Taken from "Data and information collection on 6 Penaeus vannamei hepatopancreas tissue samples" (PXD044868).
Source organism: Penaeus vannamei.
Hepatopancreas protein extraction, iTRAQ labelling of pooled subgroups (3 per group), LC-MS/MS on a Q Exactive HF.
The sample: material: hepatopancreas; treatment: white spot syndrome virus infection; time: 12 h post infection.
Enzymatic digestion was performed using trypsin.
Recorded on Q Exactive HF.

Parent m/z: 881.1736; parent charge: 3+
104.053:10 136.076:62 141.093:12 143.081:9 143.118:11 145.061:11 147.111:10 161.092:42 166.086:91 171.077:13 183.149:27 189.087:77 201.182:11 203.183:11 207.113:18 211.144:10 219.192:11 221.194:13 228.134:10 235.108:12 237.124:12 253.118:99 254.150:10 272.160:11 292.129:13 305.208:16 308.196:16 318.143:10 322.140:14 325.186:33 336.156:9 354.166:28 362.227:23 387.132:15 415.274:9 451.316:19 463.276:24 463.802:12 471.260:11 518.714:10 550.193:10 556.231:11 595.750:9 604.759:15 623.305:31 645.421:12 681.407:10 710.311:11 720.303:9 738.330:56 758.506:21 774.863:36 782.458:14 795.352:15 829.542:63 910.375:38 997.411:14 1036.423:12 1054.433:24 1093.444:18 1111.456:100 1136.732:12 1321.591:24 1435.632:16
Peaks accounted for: 829.54 (b5) | 136.08 (imm(Y)) | 758.51 (b4) | 451.32 (y1) | 782.46 (y4) | 1136.73 (b8) | 645.42 (b3) | 681.41 (y3) | 104.05 (imm(M))
ID: [iTRAQ8plex]-INLIAPPLYVMTTQTTEK[iTRAQ8plex] [probable]
Modifications: an iTRAQ 8-plex tag on the N-terminus and an iTRAQ 8-plex tag on K18; Calculated mass: 2640.5022 Da; Bond coverage: 7 of 17; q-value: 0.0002; Order not fixed by the main ion series: I1-L3, P6-L8, Y9-Q14, T16-E17